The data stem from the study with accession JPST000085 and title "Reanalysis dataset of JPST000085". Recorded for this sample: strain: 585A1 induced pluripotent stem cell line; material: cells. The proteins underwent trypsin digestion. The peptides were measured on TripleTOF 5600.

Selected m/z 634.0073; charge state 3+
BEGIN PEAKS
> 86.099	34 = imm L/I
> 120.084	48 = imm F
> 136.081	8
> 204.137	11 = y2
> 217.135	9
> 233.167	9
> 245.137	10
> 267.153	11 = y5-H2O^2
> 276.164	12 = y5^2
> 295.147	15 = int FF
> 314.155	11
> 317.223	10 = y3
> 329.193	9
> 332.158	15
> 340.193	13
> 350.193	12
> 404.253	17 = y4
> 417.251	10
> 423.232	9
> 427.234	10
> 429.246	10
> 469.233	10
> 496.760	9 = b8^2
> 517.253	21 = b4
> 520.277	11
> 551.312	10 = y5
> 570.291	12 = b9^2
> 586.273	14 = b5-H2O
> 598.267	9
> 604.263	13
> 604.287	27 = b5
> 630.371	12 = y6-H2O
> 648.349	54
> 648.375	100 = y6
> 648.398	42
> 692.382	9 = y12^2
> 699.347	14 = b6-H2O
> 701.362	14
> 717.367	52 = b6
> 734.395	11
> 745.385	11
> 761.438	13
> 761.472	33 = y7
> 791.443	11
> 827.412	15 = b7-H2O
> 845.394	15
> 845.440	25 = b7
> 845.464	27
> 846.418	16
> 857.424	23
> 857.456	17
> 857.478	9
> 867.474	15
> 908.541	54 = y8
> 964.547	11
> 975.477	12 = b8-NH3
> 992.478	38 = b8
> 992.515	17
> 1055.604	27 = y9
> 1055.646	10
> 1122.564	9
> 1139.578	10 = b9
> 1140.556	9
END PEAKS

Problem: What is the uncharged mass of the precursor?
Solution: A neutral mass of 1899.000 Da follows from (m/z − 1.00728) × 3.

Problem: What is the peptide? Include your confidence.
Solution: KC(cam)DISLQFFLPFSLGK
Match confidence: 0.99

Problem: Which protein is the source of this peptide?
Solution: X-ray repair cross-complementing protein 5 (XRCC5, P13010), residues 156 to 171.